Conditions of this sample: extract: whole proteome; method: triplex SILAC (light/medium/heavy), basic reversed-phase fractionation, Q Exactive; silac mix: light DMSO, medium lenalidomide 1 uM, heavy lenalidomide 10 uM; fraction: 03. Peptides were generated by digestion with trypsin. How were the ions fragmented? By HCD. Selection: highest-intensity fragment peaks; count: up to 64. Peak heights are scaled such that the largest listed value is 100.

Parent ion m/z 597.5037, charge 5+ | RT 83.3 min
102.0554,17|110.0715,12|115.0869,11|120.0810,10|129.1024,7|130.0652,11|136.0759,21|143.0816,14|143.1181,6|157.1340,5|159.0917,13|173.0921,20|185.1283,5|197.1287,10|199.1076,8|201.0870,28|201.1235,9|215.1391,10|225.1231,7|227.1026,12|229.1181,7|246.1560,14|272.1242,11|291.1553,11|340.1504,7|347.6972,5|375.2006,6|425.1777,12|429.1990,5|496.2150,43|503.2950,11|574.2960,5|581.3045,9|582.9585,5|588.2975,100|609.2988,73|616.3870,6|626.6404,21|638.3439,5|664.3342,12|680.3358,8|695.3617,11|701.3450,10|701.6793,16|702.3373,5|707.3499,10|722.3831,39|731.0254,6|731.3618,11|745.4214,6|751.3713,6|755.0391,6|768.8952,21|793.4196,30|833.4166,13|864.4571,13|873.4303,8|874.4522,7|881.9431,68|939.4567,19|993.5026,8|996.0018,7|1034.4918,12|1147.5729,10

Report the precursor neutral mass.
(m/z − 1.00728) × 5 = 2982.482 Da.

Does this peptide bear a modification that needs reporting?
Yes, as follows: carbamidomethylation on C19.

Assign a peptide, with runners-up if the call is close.
DTAHAIIAAELDPEFNKLC(+57.02)EEIKEAR
Assignment confidence: 99%

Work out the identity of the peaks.
102.0554 (imm E) | 110.0715 (imm H) | 115.0869 (int(AA-CO)) | 120.0810 (imm F) | 143.0816 (int(AA)) | 157.1340 (int(AI-CO)) | 173.0921 (int(TA)) | 185.1283 (int(AI)) | 199.1076 (int(PE-CO)) | 201.0870 (int(AE)) | 201.1235 (int(LD-CO)) | 227.1026 (int(PE)) | 229.1181 (int(LD)) | 246.1560 (y2) | 272.1242 (int(AAE)) | 375.2006 (y3) | 425.1777 (b4) | 429.1990 (int(AELD)) | 496.2150 (b5) | 503.2950 (y4) | 574.2960 (y9^2+) | 581.3045 (a6) | 588.2975 (y14^3+) | 609.2988 (b6) | 626.6404 (y15^3+) | 638.3439 (y10^2+) | 664.3342 (y16^3+) | 695.3617 (y11^2+) | 707.3499 (y17^3+) | 722.3831 (b7) | 731.0254 (y18^3+) | 731.3618 (y18^3+ 13C) | 745.4214 (y6) | 768.8952 (y12^2+) | 793.4196 (b8) | 833.4166 (y13^2+) | 864.4571 (b9) | 873.4303 (y14-NH3^2+) | 881.9431 (y14^2+) | 939.4567 (y15^2+) | 993.5026 (b10) | 996.0018 (y16^2+) | 1034.4918 (y8) | 1147.5729 (y9)

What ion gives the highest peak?
m/z 588.2975 is labelled y14^3+, which refers to the last 14 residues (PEFNKLCEEIKEAR), charge 3+.

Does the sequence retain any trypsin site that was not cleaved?
2, C-terminal to K17 and K23.

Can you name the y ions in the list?
y2, y3, y4, y6, y8, y9, y10, y11, y12, y13, y14, y15, y16, y17 and y18.

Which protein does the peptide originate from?
ATPase family AAA domain-containing protein 2B (ATAD2B, Q9ULI0), residues 1057 to 1082.